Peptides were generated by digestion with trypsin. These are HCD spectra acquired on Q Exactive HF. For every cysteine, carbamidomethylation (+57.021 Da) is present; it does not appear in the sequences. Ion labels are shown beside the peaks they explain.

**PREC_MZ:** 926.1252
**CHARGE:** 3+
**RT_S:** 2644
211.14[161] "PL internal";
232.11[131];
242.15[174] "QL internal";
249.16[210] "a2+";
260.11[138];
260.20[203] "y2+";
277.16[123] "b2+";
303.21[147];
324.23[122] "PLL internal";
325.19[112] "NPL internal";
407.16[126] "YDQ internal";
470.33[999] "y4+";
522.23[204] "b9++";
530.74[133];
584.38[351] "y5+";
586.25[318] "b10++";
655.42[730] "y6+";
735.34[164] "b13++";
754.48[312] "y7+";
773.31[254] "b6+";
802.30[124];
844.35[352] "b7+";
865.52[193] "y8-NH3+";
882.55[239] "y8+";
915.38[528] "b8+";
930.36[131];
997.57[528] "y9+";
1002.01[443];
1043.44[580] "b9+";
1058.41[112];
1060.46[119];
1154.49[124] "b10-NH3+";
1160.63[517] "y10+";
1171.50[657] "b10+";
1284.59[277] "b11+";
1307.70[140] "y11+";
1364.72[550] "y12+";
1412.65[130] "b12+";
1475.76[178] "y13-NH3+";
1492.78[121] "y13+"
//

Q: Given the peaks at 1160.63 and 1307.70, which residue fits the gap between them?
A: The residue mass of phenylalanine (F) is 147.07, which matches the gap of 147.07.

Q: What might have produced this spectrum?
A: IYEDHDAAQQLQGFYDQVANPLLK, 0.99

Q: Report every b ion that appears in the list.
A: b2, b6, b7, b8, b9, b10, b11, b12 and b13.